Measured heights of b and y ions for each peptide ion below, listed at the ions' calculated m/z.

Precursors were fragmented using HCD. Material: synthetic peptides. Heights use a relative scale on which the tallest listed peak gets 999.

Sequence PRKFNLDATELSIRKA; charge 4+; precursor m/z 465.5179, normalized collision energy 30
218.150 / 50 <y(2)+>
244.171 / 40 <y(4)++>
265.166 / 20 <b(4)++>
287.687 / 200 <y(5)++>
291.164 / 40 <b(7)+++>
322.187 / 120 <b(5)++>
344.229 / 230 <y(6)++>
374.251 / 150 <y(3)+>
378.729 / 100 <b(6)++>
382.256 / 20 <b(3)+>
408.751 / 70 <y(7)++>
436.243 / 120 <b(7)++>
444.249 / 20 <y(12)+++>
459.274 / 210 <y(8)++>
471.761 / 80 <b(8)++>
487.335 / 280 <y(4)+>
494.793 / 210 <y(9)++>
522.285 / 170 <b(9)++>
547.974 / 20 <b(14)+++>
552.306 / 480 <y(10)++>
574.367 / 999 <y(5)+>
586.807 / 380 <b(10)++>
590.672 / 50 <b(15)+++>
608.848 / 170 <y(11)++>
643.367 / 110 <b(5)+>
687.451 / 280 <y(6)+>
743.407 / 20 <b(13)++>
756.452 / 30 <b(6)+>
816.494 / 100 <y(7)+>
871.478 / 30 <b(7)+>
917.541 / 50 <y(8)+>
942.516 / 20 <b(8)+>

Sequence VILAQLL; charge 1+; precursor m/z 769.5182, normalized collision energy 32
132.102 / 185 <y(1)+>
213.160 / 999 <b(2)+>
245.186 / 148 <y(2)+>
326.244 / 876 <b(3)+>
373.245 / 136 <y(3)+>
397.281 / 444 <b(4)+>
444.282 / 49 <y(4)+>
525.340 / 407 <b(5)+>
557.366 / 25 <y(5)+>
638.424 / 160 <b(6)+>

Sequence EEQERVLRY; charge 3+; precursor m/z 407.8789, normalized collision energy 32
182.081 / 155 <y(1)+>
338.182 / 211 <y(2)+>
353.722 / 444 <y(5)++>
418.243 / 710 <y(6)++>
451.266 / 477 <y(3)+>
482.272 / 999 <y(7)++>
520.778 / 144 <b(8)++>
546.793 / 289 <y(8)++>
550.335 / 333 <y(4)+>

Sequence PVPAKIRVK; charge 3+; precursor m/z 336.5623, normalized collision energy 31
147.113 / 90 <y(1)+>
197.128 / 230 <b(2)+>
246.181 / 20 <y(2)+>
258.187 / 10 <y(4)++>
294.181 / 10 <b(3)+>
322.234 / 90 <y(5)++>
357.753 / 170 <y(6)++>
402.282 / 140 <y(3)+>
406.279 / 999 <y(7)++>
431.287 / 30 <b(8)++>
455.813 / 70 <y(8)++>
515.366 / 509 <y(4)+>
643.461 / 579 <y(5)+>
714.498 / 729 <y(6)+>
811.551 / 50 <y(7)+>

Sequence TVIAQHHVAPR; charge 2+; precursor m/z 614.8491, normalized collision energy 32
175.119 / 300 <y(1)+>
201.123 / 839 <b(2)+>
272.172 / 340 <y(2)+>
314.207 / 290 <b(3)+>
343.209 / 509 <y(3)+>
358.701 / 210 <y(6)++>
385.245 / 130 <b(4)+>
422.730 / 90 <y(7)++>
442.277 / 300 <y(4)+>
458.249 / 390 <y(8)++>
514.791 / 999 <y(9)++>
579.336 / 839 <y(5)+>
650.362 / 110 <b(6)+>
716.395 / 699 <y(6)+>
787.421 / 130 <b(7)+>
844.454 / 400 <y(7)+>
915.491 / 719 <y(8)+>
1028.575 / 460 <y(9)+>

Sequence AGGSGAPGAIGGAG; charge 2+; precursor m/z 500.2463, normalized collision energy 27
129.066 / 120 <b(2)+>
147.076 / 250 <y(2)+>
186.087 / 170 <b(3)+>
204.098 / 90 <y(3)+>
261.119 / 190 <y(4)+>
273.119 / 50 <b(4)+>
330.141 / 110 <b(5)+>
374.203 / 160 <y(5)+>
401.178 / 280 <b(6)+>
445.241 / 20 <y(6)+>
498.231 / 30 <b(7)+>
502.262 / 30 <y(7)+>
555.252 / 30 <b(8)+>
599.315 / 999 <y(8)+>
626.289 / 250 <b(9)+>
670.352 / 20 <y(9)+>
739.373 / 140 <b(10)+>
796.395 / 60 <b(11)+>
853.416 / 320 <b(12)+>

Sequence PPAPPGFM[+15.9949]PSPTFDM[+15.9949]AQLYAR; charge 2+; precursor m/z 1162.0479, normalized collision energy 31
175.119 / 40 <y(1)+>
195.113 / 50 <b(2)+>
266.150 / 90 <b(3)+>
363.203 / 100 <b(4)+>
409.219 / 30 <y(3)+>
517.277 / 20 <b(6)+>
664.345 / 60 <b(7)+>
721.399 / 40 <y(6)+>
811.381 / 40 <b(8)+>
868.435 / 70 <y(7)+>
980.950 / 10 <y(17)++>
983.461 / 10 <y(8)+>
1029.477 / 220 <y(18)++>
1130.530 / 999 <y(9)+>
1328.630 / 30 <y(11)+>
1455.661 / 10 <b(14)+>
1512.715 / 80 <y(13)+>

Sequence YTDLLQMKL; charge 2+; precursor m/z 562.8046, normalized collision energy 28
132.102 / 230 <y(1)+>
260.197 / 190 <y(2)+>
265.118 / 390 <b(2)+>
380.145 / 260 <b(3)+>
391.237 / 190 <y(3)+>
493.229 / 100 <b(4)+>
497.257 / 40 <b(8)++>
519.296 / 230 <y(4)+>
606.313 / 60 <b(5)+>
632.380 / 320 <y(5)+>
734.372 / 50 <b(6)+>
745.464 / 220 <y(6)+>
860.491 / 999 <y(7)+>
865.412 / 40 <b(7)+>
961.539 / 549 <y(8)+>

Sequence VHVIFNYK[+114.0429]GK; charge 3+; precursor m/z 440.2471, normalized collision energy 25
147.113 / 120 <y(1)+>
204.134 / 999 <y(2)+>
237.135 / 450 <b(2)+>
305.171 / 60 <y(4)++>
336.203 / 480 <b(3)+>
362.193 / 50 <y(5)++>
435.727 / 30 <y(6)++>
446.272 / 669 <y(3)+>
449.287 / 579 <b(4)+>
558.303 / 100 <b(8)++>
596.355 / 330 <b(5)+>
609.336 / 480 <y(4)+>
610.333 / 130 <y(9)++>
710.398 / 390 <b(6)+>
723.378 / 190 <y(5)+>
870.447 / 50 <y(6)+>
873.462 / 110 <b(7)+>

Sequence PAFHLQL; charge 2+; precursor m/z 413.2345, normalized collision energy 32
132.102 / 220 <y(1)+>
169.097 / 250 <b(2)+>
227.116 / 160 <b(4)++>
260.160 / 110 <y(2)+>
283.658 / 120 <b(5)++>
316.166 / 160 <b(3)+>
347.687 / 210 <b(6)++>
373.245 / 40 <y(3)+>
453.224 / 999 <b(4)+>
510.303 / 120 <y(4)+>
566.309 / 460 <b(5)+>
657.372 / 50 <y(5)+>
694.367 / 40 <b(6)+>
728.409 / 140 <y(6)+>

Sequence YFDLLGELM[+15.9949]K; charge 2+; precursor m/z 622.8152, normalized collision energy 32
147.113 / 80 <y(1)+>
294.148 / 370 <y(2)+>
311.139 / 350 <b(2)+>
407.232 / 240 <y(3)+>
426.166 / 999 <b(3)+>
536.275 / 120 <y(4)+>
539.250 / 140 <b(4)+>
593.296 / 849 <y(5)+>
706.380 / 529 <y(6)+>
819.464 / 320 <y(7)+>
934.491 / 739 <y(8)+>
1081.560 / 140 <y(9)+>

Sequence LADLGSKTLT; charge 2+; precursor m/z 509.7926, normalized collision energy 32
120.066 / 290 <y(1)+>
185.128 / 619 <b(2)+>
300.155 / 999 <b(3)+>
334.197 / 10 <y(3)+>
393.721 / 10 <b(8)++>
413.239 / 40 <b(4)+>
462.292 / 130 <y(4)+>
549.324 / 110 <y(5)+>
557.293 / 30 <b(6)+>
606.346 / 609 <y(6)+>
685.388 / 50 <b(7)+>
719.430 / 240 <y(7)+>
786.436 / 300 <b(8)+>
834.457 / 460 <y(8)+>
899.520 / 40 <b(9)+>
905.494 / 220 <y(9)+>

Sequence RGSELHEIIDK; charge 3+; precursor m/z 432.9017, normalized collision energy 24
147.113 / 390 <y(1)+>
262.140 / 190 <y(2)+>
301.162 / 20 <b(3)+>
340.677 / 529 <b(6)++>
375.224 / 100 <y(3)+>
377.708 / 360 <y(6)++>
405.199 / 959 <b(7)++>
430.204 / 569 <b(4)+>
434.250 / 400 <y(7)++>
461.741 / 629 <b(8)++>
488.308 / 170 <y(4)+>
518.283 / 190 <b(9)++>
543.289 / 589 <b(5)+>
570.798 / 20 <y(10)++>
575.796 / 999 <b(10)++>
617.350 / 420 <y(5)+>
680.347 / 90 <b(6)+>
754.409 / 90 <y(6)+>
809.390 / 60 <b(7)+>
922.474 / 30 <b(8)+>

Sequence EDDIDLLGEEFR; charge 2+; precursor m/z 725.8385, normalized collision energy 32
175.119 / 100 <y(1)+>
245.077 / 50 <b(2)+>
322.187 / 160 <y(2)+>
360.104 / 280 <b(3)+>
451.230 / 120 <y(3)+>
473.188 / 60 <b(4)+>
580.273 / 60 <y(4)+>
588.215 / 90 <b(5)+>
637.294 / 999 <y(5)+>
701.299 / 50 <b(6)+>
750.378 / 629 <y(6)+>
863.462 / 360 <y(7)+>
978.489 / 749 <y(8)+>
1091.573 / 100 <y(9)+>
1206.600 / 110 <y(10)+>
1321.627 / 20 <y(11)+>